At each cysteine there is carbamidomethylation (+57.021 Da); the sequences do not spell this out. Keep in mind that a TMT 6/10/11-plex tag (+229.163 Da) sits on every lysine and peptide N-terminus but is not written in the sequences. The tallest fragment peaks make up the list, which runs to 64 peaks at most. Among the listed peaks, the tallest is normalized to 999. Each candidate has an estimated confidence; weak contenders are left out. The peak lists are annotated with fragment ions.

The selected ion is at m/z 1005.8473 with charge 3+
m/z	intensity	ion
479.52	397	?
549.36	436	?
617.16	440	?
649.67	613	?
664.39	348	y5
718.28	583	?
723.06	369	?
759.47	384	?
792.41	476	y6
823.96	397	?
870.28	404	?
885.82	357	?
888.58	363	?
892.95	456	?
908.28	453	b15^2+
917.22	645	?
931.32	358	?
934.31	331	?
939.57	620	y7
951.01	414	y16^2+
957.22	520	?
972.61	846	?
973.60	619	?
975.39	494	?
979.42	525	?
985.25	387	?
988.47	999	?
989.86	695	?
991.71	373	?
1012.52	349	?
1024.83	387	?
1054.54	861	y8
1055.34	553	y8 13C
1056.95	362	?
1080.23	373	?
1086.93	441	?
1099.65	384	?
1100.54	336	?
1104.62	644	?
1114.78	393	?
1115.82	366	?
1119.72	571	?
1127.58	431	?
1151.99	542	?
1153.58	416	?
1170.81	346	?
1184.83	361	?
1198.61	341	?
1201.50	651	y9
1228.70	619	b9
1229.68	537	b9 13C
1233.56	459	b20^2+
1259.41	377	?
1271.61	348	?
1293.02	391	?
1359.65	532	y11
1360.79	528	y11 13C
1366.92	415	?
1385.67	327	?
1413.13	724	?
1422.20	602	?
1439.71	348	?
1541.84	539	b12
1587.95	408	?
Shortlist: {"TEIQQQSALSLLN(deam)GTFDFQNDFLR": 0.85}
Modifications: deamidation on N13 | Elemental formula: C131[13C]4H208N33[15N]O44 | Calculated mass: 3014.5188 Da | Bond coverage: 10 of 23 | Protein match: Signal recognition particle receptor subunit alpha (SRPRA, P08240) | Taxon: Homo sapiens | Order not shown by the fragments: T1-A8, S10-L12, G14-T15, D21-R24

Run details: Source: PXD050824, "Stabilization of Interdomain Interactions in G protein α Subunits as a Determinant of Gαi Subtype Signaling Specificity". The biological material was derived from Homo sapiens. Cleaved with trypsin. MS/MS on Orbitrap Fusion, fragmentation by CID. Fragment m/z values are accurate only to about 0.5.